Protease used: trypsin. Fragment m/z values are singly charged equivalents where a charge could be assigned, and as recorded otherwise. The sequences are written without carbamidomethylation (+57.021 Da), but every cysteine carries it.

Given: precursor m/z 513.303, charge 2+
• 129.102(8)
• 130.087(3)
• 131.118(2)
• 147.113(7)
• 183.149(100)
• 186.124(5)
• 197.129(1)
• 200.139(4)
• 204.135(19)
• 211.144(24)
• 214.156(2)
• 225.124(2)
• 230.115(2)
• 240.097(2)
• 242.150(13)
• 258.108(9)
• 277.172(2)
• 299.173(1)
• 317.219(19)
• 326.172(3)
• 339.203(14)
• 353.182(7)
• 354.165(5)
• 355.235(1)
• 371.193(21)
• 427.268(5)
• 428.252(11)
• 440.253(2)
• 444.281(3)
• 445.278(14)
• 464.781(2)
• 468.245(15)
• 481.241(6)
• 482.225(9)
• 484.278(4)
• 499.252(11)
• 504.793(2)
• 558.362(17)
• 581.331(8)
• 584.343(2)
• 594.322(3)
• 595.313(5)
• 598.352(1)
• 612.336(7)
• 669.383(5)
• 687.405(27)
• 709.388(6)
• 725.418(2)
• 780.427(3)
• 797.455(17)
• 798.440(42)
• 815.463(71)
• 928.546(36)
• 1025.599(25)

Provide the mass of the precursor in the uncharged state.
In daltons, 1024.591, from (m/z − 1.00728) × 2.

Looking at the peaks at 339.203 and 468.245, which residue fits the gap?
The residue mass of glutamate (E) is 129.043, which matches the gap of 129.042.

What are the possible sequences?
PIQEIQLGK, 99%

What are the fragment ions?
a2 at 183.149; y7 at 815.463; y7-17 at 798.440; y8 at 928.546; y6 at 687.405; precursor at 1025.599; b2 at 211.144; IQE internal at 371.193; y2 at 204.135; y3 at 317.219; y5 at 558.362; y7-18 at 797.455; b4 at 468.245; y4 at 445.278; b3 at 339.203; IQ internal at 242.150; y4-17 at 428.252; QEIQ internal at 499.252; QE internal at 258.108; y1-18 at 129.102; b5 at 581.331; IQE-18 internal at 353.182; y1 at 147.113; b6 at 709.388; y4-18 at 427.268; y2-18 at 186.124; IQEI internal at 484.278; y1-17 at 130.087; precursor-17^2+ at 504.793; a4 at 440.253; QE-18 internal at 240.097; QE-28 internal at 230.115; y8^2+ at 464.781; IQ-28 internal at 214.156; IQL internal at 355.235; QLG internal at 299.173

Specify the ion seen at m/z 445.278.
m/z 445.278 is labelled y4, which refers to the last 4 residues (QLGK), charge 1+.

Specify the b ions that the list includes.
b2, b3, b4, b5 and b6.

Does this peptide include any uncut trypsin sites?
None were missed.